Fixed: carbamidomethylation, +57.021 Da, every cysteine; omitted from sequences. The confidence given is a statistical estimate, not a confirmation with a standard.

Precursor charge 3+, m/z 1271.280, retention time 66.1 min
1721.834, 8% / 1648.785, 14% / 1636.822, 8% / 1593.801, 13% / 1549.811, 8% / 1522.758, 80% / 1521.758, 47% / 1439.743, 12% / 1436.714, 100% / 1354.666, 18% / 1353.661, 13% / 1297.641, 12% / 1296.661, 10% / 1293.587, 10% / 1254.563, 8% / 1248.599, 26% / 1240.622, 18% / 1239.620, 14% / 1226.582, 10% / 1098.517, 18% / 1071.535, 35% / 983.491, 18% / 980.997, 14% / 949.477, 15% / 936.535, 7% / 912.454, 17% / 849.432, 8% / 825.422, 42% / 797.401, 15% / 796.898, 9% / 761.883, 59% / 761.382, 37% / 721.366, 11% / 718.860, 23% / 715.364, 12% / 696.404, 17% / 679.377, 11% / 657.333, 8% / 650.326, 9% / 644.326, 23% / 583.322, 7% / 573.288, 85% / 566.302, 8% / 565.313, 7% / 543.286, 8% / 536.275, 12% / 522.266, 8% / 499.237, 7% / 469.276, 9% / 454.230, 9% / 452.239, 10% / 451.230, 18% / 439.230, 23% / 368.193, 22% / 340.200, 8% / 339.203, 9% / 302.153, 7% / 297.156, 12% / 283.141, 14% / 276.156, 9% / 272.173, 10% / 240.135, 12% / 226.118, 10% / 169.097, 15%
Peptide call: GLMSQPLMETCHSVGAAYLESLPLQDASPAGGPSSPR
Estimated confidence: 0.90
Close rivals: -
PTMs: only the fixed ones
Share of listed intensity explained: 29%
Bonds covered: 12 of 36
From protein: Tumor necrosis factor receptor superfamily member 8 (TNFRSF8, P28908)
Position in protein: 462-498
Order not shown by the fragments: G1-M3, S4-E20, P23-L24, P29-A30, P33-S35, P36-R37
Annotated peaks: 272.173 [y2]; 543.286 [y5]; 657.333 [y7]; 825.422 [y9]; 912.454 [y10]; 983.491 [y11]; 1098.517 [y12]; 1226.582 [y13]; 1436.714 [y15]; 718.860 [y15++]; 1549.811 [y16]; 1636.822 [y17]; 302.153 [b3]; 1353.661 [y27-H2O++]; 499.237 [b5-H2O]; 226.118 [int PAG]; 283.141 [int PAGG]; 339.203 [int QPL]; 454.230 [int PLQD]

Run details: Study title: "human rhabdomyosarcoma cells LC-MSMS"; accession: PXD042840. Species of origin: Homo sapiens. Recorded for this sample: run type: blank. Peptides were produced with trypsin as the protease. Mass spectrometer Q Exactive HF, fragmentation HCD.